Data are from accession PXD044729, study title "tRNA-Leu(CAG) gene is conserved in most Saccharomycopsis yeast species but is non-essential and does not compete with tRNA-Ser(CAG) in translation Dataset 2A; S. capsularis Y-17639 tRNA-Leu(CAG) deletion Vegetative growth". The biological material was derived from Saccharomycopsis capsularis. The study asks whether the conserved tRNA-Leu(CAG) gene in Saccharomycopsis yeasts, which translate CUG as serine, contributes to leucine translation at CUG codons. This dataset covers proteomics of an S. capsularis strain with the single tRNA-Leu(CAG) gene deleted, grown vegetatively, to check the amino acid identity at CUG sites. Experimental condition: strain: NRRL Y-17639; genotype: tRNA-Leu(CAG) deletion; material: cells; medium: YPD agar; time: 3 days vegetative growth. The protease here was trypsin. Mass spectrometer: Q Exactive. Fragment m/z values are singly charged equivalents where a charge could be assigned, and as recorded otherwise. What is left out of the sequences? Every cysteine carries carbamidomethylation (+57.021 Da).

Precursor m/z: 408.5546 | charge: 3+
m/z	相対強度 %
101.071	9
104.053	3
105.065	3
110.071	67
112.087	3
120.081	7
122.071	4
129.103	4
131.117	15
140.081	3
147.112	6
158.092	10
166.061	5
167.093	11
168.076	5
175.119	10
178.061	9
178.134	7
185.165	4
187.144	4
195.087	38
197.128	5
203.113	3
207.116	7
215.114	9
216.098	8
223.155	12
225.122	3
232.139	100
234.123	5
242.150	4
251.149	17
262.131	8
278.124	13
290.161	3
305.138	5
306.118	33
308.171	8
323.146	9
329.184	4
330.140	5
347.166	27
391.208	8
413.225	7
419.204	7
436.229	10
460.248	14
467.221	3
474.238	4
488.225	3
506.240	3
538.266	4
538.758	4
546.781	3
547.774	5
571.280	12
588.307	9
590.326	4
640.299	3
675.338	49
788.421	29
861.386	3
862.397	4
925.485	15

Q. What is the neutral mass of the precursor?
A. 1222.642 Da, which is the difference m/z − 1.00728 multiplied by 3.

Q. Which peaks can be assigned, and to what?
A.
m/z 175.119: y1 +R
m/z 232.139: y2 +G
m/z 347.166: y3 +D
m/z 460.248: y4 +I
m/z 588.307: y5 +Q
m/z 675.338: y6 +S
m/z 788.421: y7 +L
m/z 925.485: y8 +H
m/z 242.150: b2 +LQ
m/z 436.229: b4 +GH
m/z 158.092: y1-NH3
m/z 215.114: y2-NH3
m/z 330.140: y3-NH3
m/z 571.280: y5-NH3
m/z 546.781: y10-H2O++
m/z 225.122: b2-NH3
m/z 419.204: b4-NH3
m/z 167.093: int. GH-CO
m/z 195.087: int. GH
m/z 216.098: int. SQ
m/z 223.155: int. HL-CO
m/z 251.149: int. HL
m/z 308.171: int. GHL
m/z 323.146: int. QGH
m/z 101.071: Q immonium
m/z 110.071: H immonium
m/z 112.087: R-NH3 immonium

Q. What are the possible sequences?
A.
  LQGHLSQIDGR [99%]

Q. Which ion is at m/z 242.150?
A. mz=242.150; ion=b2; description=the first 2 residues (LQ), charge 1+